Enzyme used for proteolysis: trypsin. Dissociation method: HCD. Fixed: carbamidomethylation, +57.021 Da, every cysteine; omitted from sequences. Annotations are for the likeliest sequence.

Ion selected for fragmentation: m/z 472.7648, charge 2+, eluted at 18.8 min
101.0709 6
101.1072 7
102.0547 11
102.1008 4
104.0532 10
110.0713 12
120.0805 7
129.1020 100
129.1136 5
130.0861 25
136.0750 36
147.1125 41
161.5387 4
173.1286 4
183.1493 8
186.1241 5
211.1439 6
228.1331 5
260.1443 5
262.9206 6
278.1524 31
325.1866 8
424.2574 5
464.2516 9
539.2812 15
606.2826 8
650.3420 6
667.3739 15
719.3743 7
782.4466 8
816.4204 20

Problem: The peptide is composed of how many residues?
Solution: Length: 8 residues.

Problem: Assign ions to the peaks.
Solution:
147.1125: y1+
278.1524: y2+
606.2826: y5+
719.3743: y6+
816.4204: y7+
667.3739: b6+
129.1020: y1-H2O+
130.0861: y1-NH3+
650.3420: b6-NH3+
325.1866: b6-H2O++
101.1072: a1+
464.2516: precursor-NH3++
183.1493: int PL-CO
211.1439: int PL
228.1331: int LN
539.2812: int PLNVD
104.0532: imm M

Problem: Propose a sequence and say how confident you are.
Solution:
1. KPLNVDMK (prob. 99%)

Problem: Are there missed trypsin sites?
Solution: Zero.

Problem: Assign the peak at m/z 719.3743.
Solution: m/z: 719.3743 | Ion: y6+ | Description: the last 6 residues (LNVDMK), charge 1+

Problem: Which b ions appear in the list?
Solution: b6.

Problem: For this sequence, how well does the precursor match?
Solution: The m/z should be 472.7653 in theory, so the error is -1.1 ppm.